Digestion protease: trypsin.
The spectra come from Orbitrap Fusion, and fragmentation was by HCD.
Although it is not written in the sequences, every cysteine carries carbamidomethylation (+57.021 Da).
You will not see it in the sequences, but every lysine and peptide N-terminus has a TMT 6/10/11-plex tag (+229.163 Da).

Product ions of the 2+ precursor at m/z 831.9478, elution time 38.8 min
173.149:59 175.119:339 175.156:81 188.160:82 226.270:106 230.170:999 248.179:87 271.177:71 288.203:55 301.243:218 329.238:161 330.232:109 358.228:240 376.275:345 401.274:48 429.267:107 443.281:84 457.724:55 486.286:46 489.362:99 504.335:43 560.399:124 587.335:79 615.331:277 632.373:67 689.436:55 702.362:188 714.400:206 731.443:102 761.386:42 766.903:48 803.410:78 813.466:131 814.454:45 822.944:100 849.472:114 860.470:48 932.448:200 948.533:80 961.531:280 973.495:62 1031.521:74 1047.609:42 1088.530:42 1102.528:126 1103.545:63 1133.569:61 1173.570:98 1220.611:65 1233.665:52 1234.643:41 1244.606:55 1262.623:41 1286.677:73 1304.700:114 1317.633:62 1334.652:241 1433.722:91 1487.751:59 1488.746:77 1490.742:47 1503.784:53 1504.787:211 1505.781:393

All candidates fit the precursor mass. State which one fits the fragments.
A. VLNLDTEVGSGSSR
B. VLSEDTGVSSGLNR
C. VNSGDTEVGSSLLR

Candidate C.

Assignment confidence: secure
Annotated peaks:
ion	m/z
intact tag	230.17
y1	175.12
y9	961.53
y13	1334.65
a1	301.24
b7	932.45
b5	702.36
b1	329.24
y7	731.44
precursor-H2O^2	822.94
b2	443.28
b4	587.34
b6	803.41
b8	1031.52
y2-NH3	271.18
y6	632.37
y12	1220.61
y13-NH3	1317.63
y11	1133.57
b11-H2O	1244.61
y2	288.20
b9	1088.53